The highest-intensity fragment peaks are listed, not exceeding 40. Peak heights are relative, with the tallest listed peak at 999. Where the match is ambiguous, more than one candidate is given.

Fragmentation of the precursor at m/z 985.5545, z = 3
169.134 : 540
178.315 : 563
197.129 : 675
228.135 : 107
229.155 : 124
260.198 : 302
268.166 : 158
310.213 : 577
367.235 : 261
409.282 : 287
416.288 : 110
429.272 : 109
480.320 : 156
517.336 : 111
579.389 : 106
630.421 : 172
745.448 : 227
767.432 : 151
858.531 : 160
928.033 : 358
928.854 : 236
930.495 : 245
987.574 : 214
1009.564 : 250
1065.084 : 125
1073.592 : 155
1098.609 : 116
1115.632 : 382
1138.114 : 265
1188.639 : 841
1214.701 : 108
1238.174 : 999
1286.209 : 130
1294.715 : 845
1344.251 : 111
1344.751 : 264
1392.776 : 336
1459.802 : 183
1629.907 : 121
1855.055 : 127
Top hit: GIPVIVTEQYPKGLGSTVQEIDLTGVKL (confident)
Chemical formula: C134H224N32O42 | Theoretical neutral mass: 2953.6376 Da | Intensity explained: 89% | Taxon: Homo sapiens
Peaks accounted for:
169.134 → int. PV-28
197.129 → int. PV
228.135 → int. VQ
260.198 → y2
268.166 → b3
310.213 → int. IPV
367.235 → b4
409.282 → int. PVIV
416.288 → y4
480.320 → b5
517.336 → y5
579.389 → b6
630.421 → y6
745.448 → y7
858.531 → y8
928.033 → y18(2+)
928.854 → y26(3+)
987.574 → y9
1009.564 → y19(2+)
1065.084 → y20-17(2+)
1073.592 → y20(2+)
1098.609 → y10-17
1115.632 → y10
1138.114 → y21(2+)
1188.639 → y22(2+)
1214.701 → y11
1238.174 → y23(2+)
1286.209 → y24-17(2+)
1294.715 → y24(2+)
1344.251 → y25(2+)
1344.751 → y25(2+) M+1
1392.776 → y26(2+)
1459.802 → y14
1629.907 → y16
1855.055 → y18

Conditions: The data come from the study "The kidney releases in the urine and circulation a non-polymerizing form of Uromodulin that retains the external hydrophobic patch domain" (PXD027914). The sample under study is from Homo sapiens. Experimental condition: method: Orbitrap Fusion Lumos, chymotrypsin digest, EThcD. The enzyme used for digestion was chymotrypsin. Fragmentation = HCD.